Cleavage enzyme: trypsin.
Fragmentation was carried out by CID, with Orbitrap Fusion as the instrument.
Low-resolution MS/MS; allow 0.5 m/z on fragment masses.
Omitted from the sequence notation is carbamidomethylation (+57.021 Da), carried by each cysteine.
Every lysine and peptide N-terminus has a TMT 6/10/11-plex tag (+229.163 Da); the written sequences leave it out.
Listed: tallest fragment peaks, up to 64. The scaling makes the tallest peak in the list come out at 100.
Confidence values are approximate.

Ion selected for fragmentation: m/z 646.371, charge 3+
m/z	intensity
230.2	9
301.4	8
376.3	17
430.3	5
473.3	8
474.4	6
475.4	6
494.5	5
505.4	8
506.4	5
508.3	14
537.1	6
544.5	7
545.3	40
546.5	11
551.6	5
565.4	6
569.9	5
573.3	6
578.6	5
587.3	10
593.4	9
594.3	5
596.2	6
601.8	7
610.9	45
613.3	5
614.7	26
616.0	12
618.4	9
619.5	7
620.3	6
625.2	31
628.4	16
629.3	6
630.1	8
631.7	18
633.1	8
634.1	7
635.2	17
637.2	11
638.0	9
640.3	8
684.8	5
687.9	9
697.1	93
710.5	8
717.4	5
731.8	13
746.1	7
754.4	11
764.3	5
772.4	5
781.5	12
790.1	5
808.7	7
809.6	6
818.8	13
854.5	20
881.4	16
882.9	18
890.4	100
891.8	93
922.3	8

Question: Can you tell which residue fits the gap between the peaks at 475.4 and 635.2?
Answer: The step is 159.8; cysteine (C) with carbamidomethylation has residue mass 160.0 and matches it.

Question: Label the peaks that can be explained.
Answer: 376.3 (y1 +K); 475.4 (y2 +V); 635.2 (y3 +C); 764.3 (y4 +E); 697.1 (y8(2+)); 754.4 (y9(2+) +D); 818.8 (y10(2+) +E); 430.3 (b2 +AE); 545.3 (b3 +D); 508.3 (b5(2+) +IK); 587.3 (b7(2+) +GT); 731.8 (b9(2+) +EC); 781.5 (b10(2+) +V); 618.4 (y3-NH3); 687.9 (y8-H2O(2+)); 546.5 (b3 isotope)

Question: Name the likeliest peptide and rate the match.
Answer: AEDIKGTECVK - very high

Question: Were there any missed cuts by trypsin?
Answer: 1 missed, following K5.